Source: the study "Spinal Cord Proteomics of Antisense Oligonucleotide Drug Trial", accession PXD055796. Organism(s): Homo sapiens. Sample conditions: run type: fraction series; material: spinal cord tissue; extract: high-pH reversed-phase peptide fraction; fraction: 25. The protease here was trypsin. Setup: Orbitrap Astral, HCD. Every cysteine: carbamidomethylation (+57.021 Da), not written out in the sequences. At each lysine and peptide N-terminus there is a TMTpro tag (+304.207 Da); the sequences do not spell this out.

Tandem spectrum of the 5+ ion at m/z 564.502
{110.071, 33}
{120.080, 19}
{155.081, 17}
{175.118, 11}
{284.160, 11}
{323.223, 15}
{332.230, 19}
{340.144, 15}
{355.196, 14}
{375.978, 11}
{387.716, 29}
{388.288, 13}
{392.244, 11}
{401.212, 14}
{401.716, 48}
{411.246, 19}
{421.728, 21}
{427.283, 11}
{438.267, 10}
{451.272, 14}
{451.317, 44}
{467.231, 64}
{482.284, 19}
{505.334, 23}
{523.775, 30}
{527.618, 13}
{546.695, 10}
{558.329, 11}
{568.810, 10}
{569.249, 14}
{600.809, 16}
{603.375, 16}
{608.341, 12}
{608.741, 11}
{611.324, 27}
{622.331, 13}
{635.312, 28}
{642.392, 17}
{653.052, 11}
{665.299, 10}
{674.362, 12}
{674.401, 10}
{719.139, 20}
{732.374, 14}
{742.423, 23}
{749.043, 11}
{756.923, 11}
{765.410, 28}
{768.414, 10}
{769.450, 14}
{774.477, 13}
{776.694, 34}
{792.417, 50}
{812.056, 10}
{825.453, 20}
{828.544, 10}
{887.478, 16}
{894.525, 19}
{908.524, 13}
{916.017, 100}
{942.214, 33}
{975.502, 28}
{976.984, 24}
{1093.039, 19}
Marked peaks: 467.23 b5²⁺ | 401.72 b4²⁺ | 110.07 H immonium | 523.78 b6²⁺ | 611.32 y5 | 505.33 b2 | 825.45 y7 | 411.25 y3 | 482.28 y4 | 642.39 b3 | 600.81 b8²⁺ | 340.14 internal-AMH | 622.33 b14³⁺ | 392.24 b1 | 175.12 y1 | 438.27 internal-PGIVA
Peptide call: SLHCMIPGIVAMHIETLEAVHR, probability 99%
Modified residues: only the fixed ones
Formula: C117[13C]7H205N33[15N]2O33S3
Calculated mass: 2817.4777 Da
Matched intensity: 29%
Cleavages seen: 13 of 21
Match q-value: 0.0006
From protein: Myotubularin-related protein 13 (SBF2, Q86WG5)
Position in protein: 839-860
Measured neutral mass: 2817.474 Da
Order not shown by the fragments: P7-G8, I9-I14, T16-L17, V20-H21